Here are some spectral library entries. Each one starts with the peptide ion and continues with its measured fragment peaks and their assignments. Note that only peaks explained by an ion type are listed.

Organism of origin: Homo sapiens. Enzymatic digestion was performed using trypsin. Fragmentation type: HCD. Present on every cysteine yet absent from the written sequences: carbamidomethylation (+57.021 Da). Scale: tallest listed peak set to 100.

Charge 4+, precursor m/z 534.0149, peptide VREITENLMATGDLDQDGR
173.093 19 internal AT
175.091 17 internal MA-CO
203.086 19 internal MA
232.142 67 y(2)
274.105 31 internal TGD
295.632 13 y(5)^2
345.143 27 internal TEN
347.170 66 y(3)
367.208 47 b(3)-H2O
421.725 22 b(7)^2
458.205 28 y(4)-NH3
475.229 99 y(4)
478.265 73 b(8)^2
488.722 21 y(9)^2
498.308 19 b(4)
524.243 14 y(10)^2
573.231 14 y(5)-NH3
590.257 100 y(5)
703.337 13 y(6)
728.399 28 b(6)
842.443 95 b(7)
875.391 34 y(8)
955.528 56 b(8)
976.441 17 y(9)
1086.572 19 b(9)
Estimated probability: 0.99